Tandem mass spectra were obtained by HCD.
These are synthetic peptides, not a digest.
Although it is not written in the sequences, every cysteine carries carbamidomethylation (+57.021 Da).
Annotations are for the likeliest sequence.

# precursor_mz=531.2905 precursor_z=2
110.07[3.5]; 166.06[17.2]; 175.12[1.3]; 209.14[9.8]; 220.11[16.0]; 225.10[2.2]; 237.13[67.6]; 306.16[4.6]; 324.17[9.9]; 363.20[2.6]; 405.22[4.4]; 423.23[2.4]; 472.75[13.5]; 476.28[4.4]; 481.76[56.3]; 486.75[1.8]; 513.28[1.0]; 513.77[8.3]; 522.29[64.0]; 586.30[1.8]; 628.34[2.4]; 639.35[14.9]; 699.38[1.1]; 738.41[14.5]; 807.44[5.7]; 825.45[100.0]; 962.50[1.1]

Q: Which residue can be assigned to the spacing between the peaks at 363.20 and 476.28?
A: gap=113.08; residue=leucine or isoleucine (L/I); residue mass=113.08

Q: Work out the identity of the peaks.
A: immonium H 110.07; y1 175.12; a2 209.14; internal HS 225.10; b2 237.13; b3-H2O 306.16; b3 324.17; y3 363.20; b4-H2O 405.22; b4 423.23; y8-H2O++ 472.75; y4 476.28; y8++ 481.76; parent-H2O++ 522.29; b5 586.30; y5 639.35; b6 699.38; y6 738.41; y7-H2O 807.44; y7 825.45; y8 962.50

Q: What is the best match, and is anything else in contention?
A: VHSVYITSR
How sure: 99%

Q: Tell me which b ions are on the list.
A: b2, b3, b4, b5 and b6.